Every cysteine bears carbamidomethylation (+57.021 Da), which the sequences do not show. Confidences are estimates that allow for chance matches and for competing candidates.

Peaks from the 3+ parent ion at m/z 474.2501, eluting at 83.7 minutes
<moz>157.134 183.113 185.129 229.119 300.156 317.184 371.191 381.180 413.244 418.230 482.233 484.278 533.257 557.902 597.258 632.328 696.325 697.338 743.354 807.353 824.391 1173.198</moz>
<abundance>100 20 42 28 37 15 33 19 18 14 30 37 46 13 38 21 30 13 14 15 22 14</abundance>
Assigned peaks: 381.180: y_3 | 482.233: y_4 | 597.258: y_5 | 696.325: y_6 | 824.391: y_7 | 185.129: b_2 | 413.244: b_4 | 484.278: b_5 | 317.184: y_3-CH4SO | 418.230: y_4-CH4SO | 533.257: y_5-CH4SO | 632.328: y_6-CH4SO | 807.353: y_7-NH3 | 157.134: a_2 | 229.119: LD internal | 300.156: LDA internal
Sequence: AILDALQVDTSM(ox)K [very high, 99%]
Mods: oxidation on M12
Formula: C60H105N15O22S
Monoisotopic mass: 1419.7279 Da
Bond coverage: 8 of 12
Stretches of unproven order: A1-I2, L3-D4, S11-K13

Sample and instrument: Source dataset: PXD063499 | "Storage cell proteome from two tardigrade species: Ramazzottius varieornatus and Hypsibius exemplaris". Species in the dataset: Ramazzottius varieornatus and Hypsibius exemplaris. Recorded for this sample: material: storage cells; treatment: starved 48 h. Proteins were cut into peptides with trypsin. MS instrument: Orbitrap Exploris 480 | fragmentation: HCD.